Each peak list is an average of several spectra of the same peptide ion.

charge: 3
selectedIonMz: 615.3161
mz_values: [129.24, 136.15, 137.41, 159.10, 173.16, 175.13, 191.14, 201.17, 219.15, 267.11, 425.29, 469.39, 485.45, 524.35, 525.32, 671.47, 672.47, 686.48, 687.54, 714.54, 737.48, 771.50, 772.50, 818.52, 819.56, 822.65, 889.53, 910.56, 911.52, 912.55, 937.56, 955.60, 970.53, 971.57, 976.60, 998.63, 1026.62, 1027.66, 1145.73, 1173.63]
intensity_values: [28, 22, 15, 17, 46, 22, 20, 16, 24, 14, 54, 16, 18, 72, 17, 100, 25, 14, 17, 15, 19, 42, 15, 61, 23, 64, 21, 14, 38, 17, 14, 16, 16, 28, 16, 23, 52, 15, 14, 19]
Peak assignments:
136.15 → Imm-Y
173.16 → a2
175.13 → y1
201.17 → b2
425.29 → y3
469.39 → b9-H2O 2+
524.35 → y4
525.32 → y4 13C
671.47 → y5
672.47 → y5 13C
686.48 → a6
714.54 → b6
771.50 → b7
772.50 → b7 13C
818.52 → y6
819.56 → y6 13C
822.65 → y14 2+
889.53 → y7
937.56 → b9-H2O
955.60 → b9
976.60 → y8
1026.62 → b10
1027.66 → b10 13C
1173.63 → b11
Top hit: TVLRDEGPSAFFVSYR (0.99)
Molecular formula: C84H126N22O25
Matched intensity: 71%
Bonds covered: 10 of 15
Order not shown by the fragments: T1-V2, L3-E6, S14-Y15

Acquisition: The sample was sourced from Zea mays. The spectra were recorded with HCD fragmentation. Fragment m/z values are accurate only to about 0.5.